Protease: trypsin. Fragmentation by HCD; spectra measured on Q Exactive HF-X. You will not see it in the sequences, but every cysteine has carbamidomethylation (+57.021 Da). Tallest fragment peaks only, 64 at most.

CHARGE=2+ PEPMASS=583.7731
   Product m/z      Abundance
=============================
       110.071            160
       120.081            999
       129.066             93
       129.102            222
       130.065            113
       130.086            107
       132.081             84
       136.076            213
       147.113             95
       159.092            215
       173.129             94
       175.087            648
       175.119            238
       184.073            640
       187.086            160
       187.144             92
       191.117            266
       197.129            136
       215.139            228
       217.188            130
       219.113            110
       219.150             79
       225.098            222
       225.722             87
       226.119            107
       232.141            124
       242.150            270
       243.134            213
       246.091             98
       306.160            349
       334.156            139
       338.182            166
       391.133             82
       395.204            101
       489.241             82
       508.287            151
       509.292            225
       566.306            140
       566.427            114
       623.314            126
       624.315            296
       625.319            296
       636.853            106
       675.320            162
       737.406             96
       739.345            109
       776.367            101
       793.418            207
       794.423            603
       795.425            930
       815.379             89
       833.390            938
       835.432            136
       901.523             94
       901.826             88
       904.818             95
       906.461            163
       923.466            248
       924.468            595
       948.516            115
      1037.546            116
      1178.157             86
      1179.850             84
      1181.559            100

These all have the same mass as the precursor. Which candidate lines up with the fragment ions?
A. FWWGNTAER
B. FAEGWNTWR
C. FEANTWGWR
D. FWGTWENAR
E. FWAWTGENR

Select D (FWGTWENAR).

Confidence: 0.99
What each peak is: 120.08 = immonium F; 833.39 = y7; 306.16 = a2; 175.12 = y1; 159.09 = immonium W; 675.32 = y5; 334.16 = b2; 776.37 = y6; 815.38 = y7-H2O; 489.24 = y4
Further peaks fit a co-eluting peptide: GALEGIDLYGR [z=2] - 129.07 = b2; 232.14 = y2; 242.15 = b3; 395.20 = y3; 508.29 = y4; 623.31 = y5; 793.42 = y7